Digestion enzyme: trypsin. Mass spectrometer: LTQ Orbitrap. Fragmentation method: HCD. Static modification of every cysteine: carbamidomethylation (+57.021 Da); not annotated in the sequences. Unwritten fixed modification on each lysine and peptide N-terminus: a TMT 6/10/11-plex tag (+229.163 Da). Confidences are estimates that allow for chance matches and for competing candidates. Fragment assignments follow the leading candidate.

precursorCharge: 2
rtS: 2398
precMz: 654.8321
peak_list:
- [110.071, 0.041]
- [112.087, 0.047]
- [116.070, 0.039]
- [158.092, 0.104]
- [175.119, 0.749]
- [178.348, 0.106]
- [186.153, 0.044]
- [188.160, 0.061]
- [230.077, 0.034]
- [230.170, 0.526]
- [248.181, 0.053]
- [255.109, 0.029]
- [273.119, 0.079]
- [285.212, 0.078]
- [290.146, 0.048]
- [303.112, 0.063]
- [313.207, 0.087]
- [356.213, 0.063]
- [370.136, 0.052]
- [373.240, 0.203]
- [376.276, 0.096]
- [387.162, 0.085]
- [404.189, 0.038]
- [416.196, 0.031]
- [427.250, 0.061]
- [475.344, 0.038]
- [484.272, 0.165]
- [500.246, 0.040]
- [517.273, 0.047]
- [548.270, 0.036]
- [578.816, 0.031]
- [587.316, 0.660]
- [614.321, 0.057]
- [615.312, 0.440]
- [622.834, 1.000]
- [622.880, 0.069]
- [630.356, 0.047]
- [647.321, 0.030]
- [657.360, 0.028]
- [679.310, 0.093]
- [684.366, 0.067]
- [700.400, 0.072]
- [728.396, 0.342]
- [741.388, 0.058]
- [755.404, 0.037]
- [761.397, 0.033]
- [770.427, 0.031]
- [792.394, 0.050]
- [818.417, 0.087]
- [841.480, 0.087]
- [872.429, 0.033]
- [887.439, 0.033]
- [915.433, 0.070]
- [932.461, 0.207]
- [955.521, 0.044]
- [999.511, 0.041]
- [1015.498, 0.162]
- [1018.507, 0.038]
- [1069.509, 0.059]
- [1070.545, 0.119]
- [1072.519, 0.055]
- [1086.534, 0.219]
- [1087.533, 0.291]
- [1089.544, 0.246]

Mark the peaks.
* 112.087 = imm. R-17
* 158.092 = y1-17
* 175.119 = y1
* 230.170 = intact tag
* 273.119 = y2-17
* 290.146 = y2
* 303.112 = internal NGM
* 387.162 = y3-17
* 404.189 = y3
* 416.196 = internal NGML
* 427.250 = b2-64
* 484.272 = b3-64
* 500.246 = y4-17
* 517.273 = y4
* 548.270 = b3
* 615.312 = b4-64
* 622.834 = prec-64^2+
* 630.356 = y5
* 679.310 = b4
* 728.396 = b5-64
* 761.397 = y6
* 792.394 = b5
* 818.417 = y7
* 841.480 = b6-64
* 915.433 = y8-17
* 932.461 = y8
* 955.521 = b7-64
* 1070.545 = b8-64

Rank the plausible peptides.
  M(ox)NGMLLNDR: 0.99